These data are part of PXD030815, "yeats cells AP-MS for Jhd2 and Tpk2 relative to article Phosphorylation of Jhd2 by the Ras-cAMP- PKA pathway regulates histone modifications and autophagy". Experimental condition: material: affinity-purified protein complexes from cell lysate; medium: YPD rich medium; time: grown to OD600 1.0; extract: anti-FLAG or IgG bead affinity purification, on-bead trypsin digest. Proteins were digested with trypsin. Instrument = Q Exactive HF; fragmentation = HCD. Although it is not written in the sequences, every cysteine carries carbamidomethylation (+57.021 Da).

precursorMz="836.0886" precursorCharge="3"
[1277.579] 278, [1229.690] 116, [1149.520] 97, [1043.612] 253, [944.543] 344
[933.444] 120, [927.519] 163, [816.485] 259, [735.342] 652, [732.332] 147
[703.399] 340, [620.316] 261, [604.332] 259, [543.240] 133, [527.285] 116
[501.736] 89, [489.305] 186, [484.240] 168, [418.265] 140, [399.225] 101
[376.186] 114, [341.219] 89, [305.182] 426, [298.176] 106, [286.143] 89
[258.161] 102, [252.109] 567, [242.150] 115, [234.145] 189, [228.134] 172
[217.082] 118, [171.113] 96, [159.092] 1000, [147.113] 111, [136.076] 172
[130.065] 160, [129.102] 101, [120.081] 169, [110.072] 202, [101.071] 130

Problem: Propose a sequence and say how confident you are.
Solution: HNPTGLDPTSEQWVQIVDAIASK (99%)

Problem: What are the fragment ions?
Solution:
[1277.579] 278 [b12], [1229.690] 116 [y11], [1149.520] 97 [b11], [1043.612] 253 [y10], [944.543] 344 [y9]
[933.444] 120 [b9], [927.519] 163 [y9-NH3], [816.485] 259 [y8], [735.342] 652 [b7], [732.332] 147 [b13(2+)]
[703.399] 340 [y7], [620.316] 261 [b6], [604.332] 259 [y6], [543.240] 133 [int PTSEQ], [527.285] 116 [?]
[501.736] 89 [b10-H2O(2+)], [489.305] 186 [y5], [484.240] 168 [int PTGLD], [418.265] 140 [y4], [399.225] 101 [int IVDA]
[376.186] 114 [?], [341.219] 89 [int VQI], [305.182] 426 [y3], [298.176] 106 [?], [286.143] 89 [?]
[258.161] 102 [?], [252.109] 567 [b2], [242.150] 115 [int QI], [234.145] 189 [y2], [228.134] 172 [int VQ]
[217.082] 118 [int SE], [171.113] 96 [int GL], [159.092] 1000 [imm. W], [147.113] 111 [y1], [136.076] 172 [?]
[130.065] 160 [?], [129.102] 101 [y1-H2O], [120.081] 169 [?], [110.072] 202 [imm. H], [101.071] 130 [imm. Q]